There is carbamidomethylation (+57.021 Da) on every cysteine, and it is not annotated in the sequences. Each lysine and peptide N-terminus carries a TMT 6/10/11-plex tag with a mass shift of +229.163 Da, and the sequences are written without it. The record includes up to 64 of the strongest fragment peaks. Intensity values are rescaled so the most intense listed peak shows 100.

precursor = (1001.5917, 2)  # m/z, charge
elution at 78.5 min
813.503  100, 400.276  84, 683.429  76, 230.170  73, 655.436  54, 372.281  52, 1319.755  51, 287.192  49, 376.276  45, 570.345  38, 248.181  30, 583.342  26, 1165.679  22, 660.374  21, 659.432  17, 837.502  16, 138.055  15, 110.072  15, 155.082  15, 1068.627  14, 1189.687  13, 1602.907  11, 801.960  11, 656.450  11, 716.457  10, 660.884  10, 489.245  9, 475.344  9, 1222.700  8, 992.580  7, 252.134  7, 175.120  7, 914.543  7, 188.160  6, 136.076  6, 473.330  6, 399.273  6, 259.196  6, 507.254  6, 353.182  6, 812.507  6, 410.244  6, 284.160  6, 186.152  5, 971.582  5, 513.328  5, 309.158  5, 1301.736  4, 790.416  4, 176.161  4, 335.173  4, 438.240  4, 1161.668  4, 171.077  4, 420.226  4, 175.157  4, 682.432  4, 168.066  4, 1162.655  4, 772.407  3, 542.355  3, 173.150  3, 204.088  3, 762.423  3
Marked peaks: 155.082 (internal PG), 171.077 (internal P(ox)G), 230.170 (tag ion), 252.134 (internal PGP), 259.196 (a1), 284.160 (internal IP(ox)G), 287.192 (b1), 309.158 (internal GPPG), 353.182 (internal PPGT), 372.281 (a2), 376.276 (y1), 400.276 (b2), 475.344 (y2), 507.254 (internal PGPPGT), 513.328 (b3), 570.345 (b4), 583.342 (y10²⁺), 655.436 (a5), 659.432 (y4), 660.374 (y12²⁺), 683.429 (b5), 716.457 (y5), 801.960 (y15²⁺), 813.503 (y6), 837.502 (b7), 914.543 (y7), 971.582 (y8), 992.580 (prec-H2O²⁺), 1068.627 (y9), 1165.679 (y10), 1189.687 (b11), 1222.700 (y11), 1301.736 (y12-H2O), 1319.755 (y12), 1602.907 (y15)
Suggested sequence: GIP(ox)GLPGPPGTPGPSVK
Conf.: 0.90
Mods: oxidation on P3
Calculated monoisotopic mass: 2001.1665 Da
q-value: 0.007
Protein match: Protein HP-20 homolog (Q2KIT0)
Protein positions: 46-62
Species: Bos taurus
Residues the ladder does not order: P14-S15

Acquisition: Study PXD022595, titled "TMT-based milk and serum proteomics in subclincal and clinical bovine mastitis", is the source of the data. Species sampled: Bos taurus. Experimental condition: material: serum. Digestion enzyme: trypsin. The data come from Q Exactive.